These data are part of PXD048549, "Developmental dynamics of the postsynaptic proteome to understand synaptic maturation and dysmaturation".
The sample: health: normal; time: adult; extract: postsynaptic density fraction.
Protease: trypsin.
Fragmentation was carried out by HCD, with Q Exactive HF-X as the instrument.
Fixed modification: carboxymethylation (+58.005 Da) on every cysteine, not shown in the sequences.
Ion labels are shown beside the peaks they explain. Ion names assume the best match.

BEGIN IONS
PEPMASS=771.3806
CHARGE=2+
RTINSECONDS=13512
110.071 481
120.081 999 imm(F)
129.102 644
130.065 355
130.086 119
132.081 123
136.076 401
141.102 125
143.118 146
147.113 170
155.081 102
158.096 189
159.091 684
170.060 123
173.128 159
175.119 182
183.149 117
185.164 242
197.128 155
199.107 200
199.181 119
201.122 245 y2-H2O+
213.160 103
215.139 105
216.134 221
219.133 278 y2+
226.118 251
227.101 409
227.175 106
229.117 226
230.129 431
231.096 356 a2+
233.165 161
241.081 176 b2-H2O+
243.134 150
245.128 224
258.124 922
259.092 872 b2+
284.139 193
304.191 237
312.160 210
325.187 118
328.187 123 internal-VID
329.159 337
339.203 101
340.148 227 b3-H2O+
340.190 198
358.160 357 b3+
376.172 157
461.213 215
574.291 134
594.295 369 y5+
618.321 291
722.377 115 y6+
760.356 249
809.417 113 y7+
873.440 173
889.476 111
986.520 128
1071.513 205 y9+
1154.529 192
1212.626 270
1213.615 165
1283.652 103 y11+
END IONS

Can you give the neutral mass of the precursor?
With 1.00728 as the proton mass, (m/z − 1.00728) × 2 = 1540.747 Da.

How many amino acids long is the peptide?
It contains 13 residues.

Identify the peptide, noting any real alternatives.
EEVIDFSKPFMSL
Assignment confidence: near certain
Next best: none

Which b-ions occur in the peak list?
b2 and b3.

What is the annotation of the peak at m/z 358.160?
Peak at m/z 358.160, assigned b3+: the first 3 residues (EEV), charge 1+.

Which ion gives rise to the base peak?
m/z 120.081 = imm(F); the immonium ion of phenylalanine.

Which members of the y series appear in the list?
y2, y5, y6, y7, y9 and y11.